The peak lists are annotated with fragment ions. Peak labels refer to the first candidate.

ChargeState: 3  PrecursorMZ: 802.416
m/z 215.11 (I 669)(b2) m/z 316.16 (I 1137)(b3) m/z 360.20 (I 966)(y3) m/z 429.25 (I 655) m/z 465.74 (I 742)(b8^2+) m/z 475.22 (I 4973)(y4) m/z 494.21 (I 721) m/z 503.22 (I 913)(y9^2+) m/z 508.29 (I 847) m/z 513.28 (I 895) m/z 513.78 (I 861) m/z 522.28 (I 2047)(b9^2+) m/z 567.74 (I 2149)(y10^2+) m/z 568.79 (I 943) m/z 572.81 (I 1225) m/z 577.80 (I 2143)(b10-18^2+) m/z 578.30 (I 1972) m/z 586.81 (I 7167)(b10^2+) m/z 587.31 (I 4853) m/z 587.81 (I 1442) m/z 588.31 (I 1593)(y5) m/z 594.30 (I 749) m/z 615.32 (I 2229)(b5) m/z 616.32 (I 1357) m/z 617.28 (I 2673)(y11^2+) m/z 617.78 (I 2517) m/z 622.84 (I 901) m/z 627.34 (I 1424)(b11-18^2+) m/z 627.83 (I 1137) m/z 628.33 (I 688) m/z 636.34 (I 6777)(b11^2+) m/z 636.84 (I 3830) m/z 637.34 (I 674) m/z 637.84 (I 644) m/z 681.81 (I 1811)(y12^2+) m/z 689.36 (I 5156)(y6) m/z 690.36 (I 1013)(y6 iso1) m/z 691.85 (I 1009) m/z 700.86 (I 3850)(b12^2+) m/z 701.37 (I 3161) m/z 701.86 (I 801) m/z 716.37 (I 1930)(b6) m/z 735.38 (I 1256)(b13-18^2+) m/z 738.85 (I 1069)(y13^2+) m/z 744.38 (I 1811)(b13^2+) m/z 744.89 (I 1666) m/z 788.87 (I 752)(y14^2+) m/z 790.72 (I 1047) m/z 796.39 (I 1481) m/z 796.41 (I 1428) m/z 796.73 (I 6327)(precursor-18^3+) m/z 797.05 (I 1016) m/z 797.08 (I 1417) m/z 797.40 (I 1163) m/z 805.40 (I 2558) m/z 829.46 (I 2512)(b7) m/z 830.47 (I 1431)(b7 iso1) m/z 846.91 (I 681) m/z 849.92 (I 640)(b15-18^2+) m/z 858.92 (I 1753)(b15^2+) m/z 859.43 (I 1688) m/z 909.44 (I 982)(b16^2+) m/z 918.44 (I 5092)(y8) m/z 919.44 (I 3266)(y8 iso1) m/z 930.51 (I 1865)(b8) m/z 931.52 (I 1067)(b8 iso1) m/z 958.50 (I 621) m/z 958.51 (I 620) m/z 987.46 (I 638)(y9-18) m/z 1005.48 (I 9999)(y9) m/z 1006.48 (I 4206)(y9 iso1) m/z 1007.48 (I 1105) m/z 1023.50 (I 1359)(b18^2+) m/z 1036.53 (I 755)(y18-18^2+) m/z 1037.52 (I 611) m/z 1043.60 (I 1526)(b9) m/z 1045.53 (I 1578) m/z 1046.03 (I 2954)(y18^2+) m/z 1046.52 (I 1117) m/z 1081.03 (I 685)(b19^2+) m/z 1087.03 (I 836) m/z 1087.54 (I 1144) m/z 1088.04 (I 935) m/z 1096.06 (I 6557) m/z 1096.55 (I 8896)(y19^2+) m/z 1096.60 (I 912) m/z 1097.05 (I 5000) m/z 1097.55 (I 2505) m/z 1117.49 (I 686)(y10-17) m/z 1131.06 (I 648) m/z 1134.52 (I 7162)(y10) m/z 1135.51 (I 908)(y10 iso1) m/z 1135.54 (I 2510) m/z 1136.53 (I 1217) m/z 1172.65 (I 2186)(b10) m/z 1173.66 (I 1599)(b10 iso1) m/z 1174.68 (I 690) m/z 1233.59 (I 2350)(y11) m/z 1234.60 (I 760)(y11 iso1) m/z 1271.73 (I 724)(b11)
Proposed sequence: TLTGK(gg)TITLEVESNDTIDNVK [secure]
Modified residues: a diglycine remnant of ubiquitin on K5 | Theoretical neutral mass: 2404.2333 Da | Share of listed intensity explained: 63% | Source protein: Ubiquitin-ribosomal protein eL40 fusion protein (A0A7L5NVQ0) | Protein positions: 7-27 | Measured neutral mass: 2404.226 Da

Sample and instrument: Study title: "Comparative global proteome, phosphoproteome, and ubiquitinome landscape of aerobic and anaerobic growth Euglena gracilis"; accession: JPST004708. Organism(s): Euglena gracilis. The sample: strain: NIES-48; material: cells; treatment: aerobic; medium: nitrogen-free modified Cramer-Myers medium pH 3.5; extract: K-epsilon-GG ubiquitin remnant peptide enrichment; method: timsTOF HT, 60 min gradient, DDA. Proteins were digested with trypsin. Expect fragment mass errors of up to 0.5 m/z.